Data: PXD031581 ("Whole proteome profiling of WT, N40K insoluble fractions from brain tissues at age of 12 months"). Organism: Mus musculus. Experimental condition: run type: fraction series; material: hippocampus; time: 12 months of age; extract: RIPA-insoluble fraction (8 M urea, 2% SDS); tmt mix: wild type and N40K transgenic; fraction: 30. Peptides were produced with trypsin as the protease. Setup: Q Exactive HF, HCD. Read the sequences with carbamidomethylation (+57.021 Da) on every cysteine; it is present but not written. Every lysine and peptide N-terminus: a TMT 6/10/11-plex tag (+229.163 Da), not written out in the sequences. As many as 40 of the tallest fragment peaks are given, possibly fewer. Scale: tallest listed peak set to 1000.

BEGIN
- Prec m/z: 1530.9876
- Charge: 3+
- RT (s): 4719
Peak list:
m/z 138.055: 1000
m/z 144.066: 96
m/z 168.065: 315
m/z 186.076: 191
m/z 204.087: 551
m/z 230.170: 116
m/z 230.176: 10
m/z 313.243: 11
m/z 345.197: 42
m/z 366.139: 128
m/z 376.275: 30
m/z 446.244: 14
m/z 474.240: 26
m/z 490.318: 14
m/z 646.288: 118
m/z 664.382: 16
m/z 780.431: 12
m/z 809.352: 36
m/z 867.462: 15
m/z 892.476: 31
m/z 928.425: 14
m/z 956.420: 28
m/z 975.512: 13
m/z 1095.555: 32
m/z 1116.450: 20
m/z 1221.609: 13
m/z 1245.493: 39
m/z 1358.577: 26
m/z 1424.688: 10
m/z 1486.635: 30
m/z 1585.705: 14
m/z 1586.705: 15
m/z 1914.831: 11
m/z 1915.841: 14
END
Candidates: unassigned
Neutral mass: 4589.941 Da